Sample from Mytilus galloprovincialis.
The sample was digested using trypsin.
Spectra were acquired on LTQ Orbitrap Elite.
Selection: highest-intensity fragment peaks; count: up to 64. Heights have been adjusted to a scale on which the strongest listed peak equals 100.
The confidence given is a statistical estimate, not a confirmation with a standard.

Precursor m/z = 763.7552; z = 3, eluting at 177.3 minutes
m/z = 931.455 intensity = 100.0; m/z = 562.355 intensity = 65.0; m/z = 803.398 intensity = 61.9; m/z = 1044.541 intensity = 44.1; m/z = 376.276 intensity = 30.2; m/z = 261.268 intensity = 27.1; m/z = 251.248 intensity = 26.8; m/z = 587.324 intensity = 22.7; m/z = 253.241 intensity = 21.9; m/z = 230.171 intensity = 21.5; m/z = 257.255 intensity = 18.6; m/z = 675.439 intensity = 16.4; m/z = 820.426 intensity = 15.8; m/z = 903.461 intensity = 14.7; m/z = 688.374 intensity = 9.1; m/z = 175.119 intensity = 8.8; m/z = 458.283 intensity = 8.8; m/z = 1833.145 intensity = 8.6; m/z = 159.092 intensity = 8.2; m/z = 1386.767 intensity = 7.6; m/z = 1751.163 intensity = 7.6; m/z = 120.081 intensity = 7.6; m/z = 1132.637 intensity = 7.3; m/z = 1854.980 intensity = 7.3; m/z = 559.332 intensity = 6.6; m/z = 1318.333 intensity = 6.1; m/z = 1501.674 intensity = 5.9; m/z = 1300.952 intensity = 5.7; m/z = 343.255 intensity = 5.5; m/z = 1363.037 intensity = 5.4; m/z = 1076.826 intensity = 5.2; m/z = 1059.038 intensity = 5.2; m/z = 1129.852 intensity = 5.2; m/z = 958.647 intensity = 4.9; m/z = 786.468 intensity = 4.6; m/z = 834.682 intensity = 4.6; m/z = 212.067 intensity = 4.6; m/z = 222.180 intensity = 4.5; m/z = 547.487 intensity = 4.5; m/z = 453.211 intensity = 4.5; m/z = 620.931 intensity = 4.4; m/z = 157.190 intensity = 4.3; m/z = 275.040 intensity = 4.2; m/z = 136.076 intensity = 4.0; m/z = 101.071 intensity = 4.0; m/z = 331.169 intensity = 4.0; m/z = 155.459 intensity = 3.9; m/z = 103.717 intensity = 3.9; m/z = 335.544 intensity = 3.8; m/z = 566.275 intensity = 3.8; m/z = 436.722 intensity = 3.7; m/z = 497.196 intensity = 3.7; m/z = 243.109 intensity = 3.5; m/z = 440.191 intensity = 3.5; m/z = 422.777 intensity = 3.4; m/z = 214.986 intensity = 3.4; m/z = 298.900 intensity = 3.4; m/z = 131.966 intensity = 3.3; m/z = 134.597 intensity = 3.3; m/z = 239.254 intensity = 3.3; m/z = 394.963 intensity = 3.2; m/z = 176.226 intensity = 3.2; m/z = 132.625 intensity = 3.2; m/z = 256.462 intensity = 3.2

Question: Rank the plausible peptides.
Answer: (+229.16)-IDETDQLLTNNQIWK(+229.16) (confidence 0.99)

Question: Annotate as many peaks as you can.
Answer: y1 +K(+229.16) (376.276), y2 +W (562.355), y3 +I (675.439), y7 (1132.637), b1 +(+229.16)-I (343.255), b2 +D (458.283), b3 +E (587.324), b4 +T (688.374), b5 +D (803.398), b6 +Q (931.455), b7 +L (1044.541), y4-17 (786.468), a3 (559.332), a6 (903.461), int(NQ) (243.109), Q immonium (101.071), W immonium (159.092), cleaved tag (230.171)